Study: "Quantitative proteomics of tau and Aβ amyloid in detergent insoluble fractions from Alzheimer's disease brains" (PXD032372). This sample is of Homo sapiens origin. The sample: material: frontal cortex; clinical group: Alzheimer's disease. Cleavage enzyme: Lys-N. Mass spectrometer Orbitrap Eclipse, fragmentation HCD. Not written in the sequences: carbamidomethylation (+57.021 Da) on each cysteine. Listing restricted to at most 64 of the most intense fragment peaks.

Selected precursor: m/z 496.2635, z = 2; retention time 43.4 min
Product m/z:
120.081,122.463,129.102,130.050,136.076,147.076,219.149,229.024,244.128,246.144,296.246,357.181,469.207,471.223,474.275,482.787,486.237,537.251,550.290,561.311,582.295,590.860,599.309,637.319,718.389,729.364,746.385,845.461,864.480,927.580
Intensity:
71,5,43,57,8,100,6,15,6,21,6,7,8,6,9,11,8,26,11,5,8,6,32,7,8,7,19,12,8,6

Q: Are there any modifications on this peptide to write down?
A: No, nothing to report.

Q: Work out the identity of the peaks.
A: 147.076 y1 +Q, 246.144 y2 +V, 244.128 b2 +KD, 486.237 b4 +QN, 599.309 b5 +I, 746.385 b6 +F, 845.461 b7 +V, 130.050 y1-NH3, 469.207 b4-NH3, 582.295 b5-NH3, 729.364 b6-NH3, 718.389 a6, 471.223 DQNI internal, 120.081 F immonium

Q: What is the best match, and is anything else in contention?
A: KDQNIFVQ [secure, 99%]

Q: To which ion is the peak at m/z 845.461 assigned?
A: The ion b7 gives the peak at m/z 845.461; it corresponds to the first 7 residues (KDQNIFV), charge 1+.